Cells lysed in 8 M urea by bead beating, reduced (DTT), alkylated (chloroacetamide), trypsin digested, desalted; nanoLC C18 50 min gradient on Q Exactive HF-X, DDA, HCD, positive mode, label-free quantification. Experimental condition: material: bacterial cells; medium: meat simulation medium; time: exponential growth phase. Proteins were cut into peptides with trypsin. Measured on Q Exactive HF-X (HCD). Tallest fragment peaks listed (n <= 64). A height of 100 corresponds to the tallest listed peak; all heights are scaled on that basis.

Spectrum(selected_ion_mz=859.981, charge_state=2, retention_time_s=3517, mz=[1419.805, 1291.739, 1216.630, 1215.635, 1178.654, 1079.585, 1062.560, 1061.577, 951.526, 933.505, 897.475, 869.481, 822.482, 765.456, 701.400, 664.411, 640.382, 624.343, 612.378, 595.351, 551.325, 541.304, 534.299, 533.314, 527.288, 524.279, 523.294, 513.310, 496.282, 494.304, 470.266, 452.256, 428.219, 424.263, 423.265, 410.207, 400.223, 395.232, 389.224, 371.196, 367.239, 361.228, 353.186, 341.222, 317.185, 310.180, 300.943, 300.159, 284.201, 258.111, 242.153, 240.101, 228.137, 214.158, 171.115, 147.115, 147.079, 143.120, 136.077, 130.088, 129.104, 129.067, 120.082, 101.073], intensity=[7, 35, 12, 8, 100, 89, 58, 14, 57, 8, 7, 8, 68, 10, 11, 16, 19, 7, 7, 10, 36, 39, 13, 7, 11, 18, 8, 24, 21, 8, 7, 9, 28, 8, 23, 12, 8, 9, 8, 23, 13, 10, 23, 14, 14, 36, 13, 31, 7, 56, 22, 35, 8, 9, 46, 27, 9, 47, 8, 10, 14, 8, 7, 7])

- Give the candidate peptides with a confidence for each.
  #1 GIEQLVQEGTIQLYK: very high, 99%

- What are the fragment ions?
  1178.65: y(10); 1079.59: y(9); 822.48: y(7); 1062.56: y(9)-NH3; 951.53: y(8); 258.11: int(EQ); 143.12: a(2); 171.12: b(2); 541.30: b(5); 310.18: y(2); 551.33: y(4); 240.10: int(EQ-H2O); 1291.74: y(11); 300.16: b(3); 428.22: b(4); 147.12: y(1); 513.31: a(5); 423.27: y(3); 371.20: int(IEQ); 353.19: int(IEQ-H2O); 242.15: int(QL); 524.28: b(5)-NH3; 664.41: y(5); 129.10: y(1)-H2O; 341.22: int(QLV); 1061.58: y(9)-H2O; 534.30: y(4)-NH3; 410.21: b(4)-H2O; 701.40: y(12)-H2O^2; 130.09: y(1)-NH3; 765.46: y(6); 214.16: int(QL-CO); 228.14: int(VQ); 400.22: a(4); 523.29: b(5)-H2O; 136.08: Y immonium; 869.48: a(8); 1419.81: y(12); 470.27: int(EQLV); 101.07: Q immonium; 533.31: y(4)-H2O; 897.48: b(8)

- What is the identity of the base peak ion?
  mz=1178.654; ion=y(10); description=the last 10 residues (VQEGTIQLYK), charge 1+

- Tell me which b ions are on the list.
  b2, b3, b4, b5 and b8.

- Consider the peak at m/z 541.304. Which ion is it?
  m/z 541.304 is b(5): the first 5 residues (GIEQL), charge 1+.